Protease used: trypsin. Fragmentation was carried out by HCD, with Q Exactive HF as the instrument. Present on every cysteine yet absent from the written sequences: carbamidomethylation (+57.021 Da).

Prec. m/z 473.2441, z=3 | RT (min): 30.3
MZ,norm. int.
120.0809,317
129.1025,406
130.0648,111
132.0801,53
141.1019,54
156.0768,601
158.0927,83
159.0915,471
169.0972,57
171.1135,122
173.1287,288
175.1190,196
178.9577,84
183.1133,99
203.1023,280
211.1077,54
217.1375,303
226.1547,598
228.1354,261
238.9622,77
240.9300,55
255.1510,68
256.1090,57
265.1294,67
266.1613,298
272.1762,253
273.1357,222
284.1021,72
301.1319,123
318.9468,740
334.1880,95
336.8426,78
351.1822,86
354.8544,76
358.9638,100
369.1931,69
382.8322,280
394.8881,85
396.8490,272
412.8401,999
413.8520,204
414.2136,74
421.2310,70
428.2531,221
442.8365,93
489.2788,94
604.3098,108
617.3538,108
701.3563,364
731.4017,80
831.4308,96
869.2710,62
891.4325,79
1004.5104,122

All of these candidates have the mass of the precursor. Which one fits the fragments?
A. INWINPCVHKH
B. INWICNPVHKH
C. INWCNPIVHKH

B = INWICNPVHKH.

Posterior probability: 99%
Peak labels:
* 156.0768 = y1+
* 159.0915 = immonium W
* 211.1077 = b2-NH3+
* 228.1354 = b2+
* 266.1613 = y2-H2O+
* 414.2136 = b3+
* 421.2310 = y3+
* 617.3538 = y5+
* 731.4017 = y6+
* 891.4325 = y7+
* 1004.5104 = y8+